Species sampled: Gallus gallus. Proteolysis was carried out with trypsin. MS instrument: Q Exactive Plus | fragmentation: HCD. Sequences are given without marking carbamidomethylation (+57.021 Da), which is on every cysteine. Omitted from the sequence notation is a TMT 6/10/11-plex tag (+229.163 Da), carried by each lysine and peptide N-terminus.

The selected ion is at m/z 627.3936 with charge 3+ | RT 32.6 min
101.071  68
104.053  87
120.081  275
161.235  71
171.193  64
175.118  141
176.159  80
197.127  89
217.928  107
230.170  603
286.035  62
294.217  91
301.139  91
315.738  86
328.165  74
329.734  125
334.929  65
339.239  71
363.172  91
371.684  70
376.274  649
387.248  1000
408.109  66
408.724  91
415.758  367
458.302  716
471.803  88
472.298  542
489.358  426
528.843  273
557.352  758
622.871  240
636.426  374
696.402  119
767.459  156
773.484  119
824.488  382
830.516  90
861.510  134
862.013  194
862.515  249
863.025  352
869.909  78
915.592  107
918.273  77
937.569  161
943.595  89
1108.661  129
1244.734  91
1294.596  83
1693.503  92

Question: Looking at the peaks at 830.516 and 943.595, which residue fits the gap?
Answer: Delta = 113.079; match: leucine or isoleucine (L/I) (residue mass 113.084).

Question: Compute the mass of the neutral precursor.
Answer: Taking the proton mass 1.00728 off the m/z and then multiplying by 3 gives 1879.159 Da.

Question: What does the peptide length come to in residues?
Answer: Number of residues: 11.

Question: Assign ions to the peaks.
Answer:
- y1, 376.27
- y2, 489.36
- y3, 636.43
- y4, 767.46
- y5, 824.49
- y6, 937.57
- b1²⁺, 294.22
- b2²⁺, 329.73
- b3, 773.48
- b3²⁺, 387.25
- b4, 830.52
- b4²⁺, 415.76
- b5, 943.60
- b5²⁺, 472.30
- b6²⁺, 528.84
- b7²⁺, 557.35
- b8, 1244.73
- b8²⁺, 622.87
- b9²⁺, 696.40
- a5, 915.59
- Imm-M, 104.05
- Imm-F, 120.08
- intact tag, 230.17

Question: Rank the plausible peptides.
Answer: KADGLLGMFLK
Match confidence: confident, 99%

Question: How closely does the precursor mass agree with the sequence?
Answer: Using the theoretical m/z of 627.3931, one obtains an error of +0.9 ppm.

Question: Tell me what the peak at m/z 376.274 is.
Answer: The ion y1 accounts for m/z 376.274: the last residue (K), charge 1+.